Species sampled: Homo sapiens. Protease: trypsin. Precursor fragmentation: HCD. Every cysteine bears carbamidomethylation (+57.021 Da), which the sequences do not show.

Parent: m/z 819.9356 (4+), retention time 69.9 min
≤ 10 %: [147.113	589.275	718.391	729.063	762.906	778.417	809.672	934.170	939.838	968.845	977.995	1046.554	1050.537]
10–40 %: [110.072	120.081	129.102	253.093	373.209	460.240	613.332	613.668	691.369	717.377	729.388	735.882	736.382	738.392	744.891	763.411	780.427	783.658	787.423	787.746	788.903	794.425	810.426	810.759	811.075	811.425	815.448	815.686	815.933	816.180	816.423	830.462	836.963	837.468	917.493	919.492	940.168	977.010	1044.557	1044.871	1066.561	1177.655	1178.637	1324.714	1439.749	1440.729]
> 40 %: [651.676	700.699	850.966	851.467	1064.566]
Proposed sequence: VERRFHFSQSLTVIHDFLFSLKESPEK
How sure: very high
Elemental formula: C151H230N40O42
Precursor mass error: +1.3 ppm
Share of listed intensity explained: 75%
Cleavages seen: 14 of 26
Fragment annotation: {"y1": 147.113, "y3": 373.209, "y4": 460.240, "y6": 717.377, "y7": 830.462, "y8": 917.493, "y9": 1064.566, "y10": 1177.655, "y11": 1324.714, "y12": 1439.749, "y13^2": 788.903, "y25^4": 762.906, "b12^2": 744.891, "b13^2": 794.425, "b14^2": 850.966, "b15^2": 919.492, "b15^3": 613.332, "b16^2": 977.010, "b16^3": 651.676, "b17^2": 1050.537, "b17^3": 700.699, "b18^3": 738.392, "b19^3": 787.423, "b20^3": 816.423, "b23^3": 939.838, "b24^3": 968.845, "y1-H2O": 129.102, "y9-H2O": 1046.554, "b12-H2O^2": 735.882, "b12-NH3^2": 736.382, "precursor-NH3^4": 815.686, "internal HD": 253.093, "Imm-H": 110.072, "Imm-F": 120.081, "b15^3 M+1": 613.668, "precursor-NH3^4 M+1": 815.933, "precursor-NH3^4 M+2": 816.180, "b14^2 M+1": 851.467, "b23^3 M+1": 940.168}